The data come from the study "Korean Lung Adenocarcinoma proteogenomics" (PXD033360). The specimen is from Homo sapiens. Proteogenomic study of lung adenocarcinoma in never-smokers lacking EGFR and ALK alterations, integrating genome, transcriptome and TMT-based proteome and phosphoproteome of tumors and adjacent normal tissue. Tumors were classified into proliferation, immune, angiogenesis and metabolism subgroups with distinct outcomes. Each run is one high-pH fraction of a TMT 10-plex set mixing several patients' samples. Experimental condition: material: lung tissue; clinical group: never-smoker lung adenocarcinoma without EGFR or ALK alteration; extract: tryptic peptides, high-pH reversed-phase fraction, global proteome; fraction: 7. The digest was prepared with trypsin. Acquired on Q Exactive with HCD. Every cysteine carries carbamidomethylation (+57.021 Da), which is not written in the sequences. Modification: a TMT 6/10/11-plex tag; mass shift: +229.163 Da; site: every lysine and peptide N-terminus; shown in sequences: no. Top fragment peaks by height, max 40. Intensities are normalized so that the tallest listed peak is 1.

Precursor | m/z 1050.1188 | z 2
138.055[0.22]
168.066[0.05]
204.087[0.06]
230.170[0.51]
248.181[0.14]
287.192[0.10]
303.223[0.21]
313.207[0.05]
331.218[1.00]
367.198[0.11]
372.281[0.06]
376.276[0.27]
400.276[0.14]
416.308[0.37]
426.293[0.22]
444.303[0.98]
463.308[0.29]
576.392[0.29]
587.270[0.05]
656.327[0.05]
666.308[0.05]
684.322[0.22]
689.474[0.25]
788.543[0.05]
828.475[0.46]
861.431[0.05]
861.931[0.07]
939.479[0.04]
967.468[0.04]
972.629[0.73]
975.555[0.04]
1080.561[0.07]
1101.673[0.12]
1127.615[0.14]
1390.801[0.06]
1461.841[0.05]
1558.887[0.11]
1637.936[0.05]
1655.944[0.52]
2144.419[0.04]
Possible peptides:
* TLPPATSTEPSVILSK - 99%
Modified residues: only the fixed ones; Calculated mass: 2098.2291 Da; Matched intensity: 82%; Source protein: Protein LYRIC (MTDH, Q86UE4)
Explained peaks:
230.170 → tag ion
303.223 → a_1
331.218 → b_1
367.198 → int(PPAT)
376.276 → y_1
416.308 → a_2
426.293 → b_2-H2O
444.303 → b_2
463.308 → y_2
576.392 → y_3
587.270 → int(PATSTE)
689.474 → y_4
788.543 → y_5
828.475 → y_14^2+
972.629 → y_7
1101.673 → y_8
1127.615 → b_9
1390.801 → y_11
1461.841 → y_12
1558.887 → y_13
1637.936 → y_14-H2O
1655.944 → y_14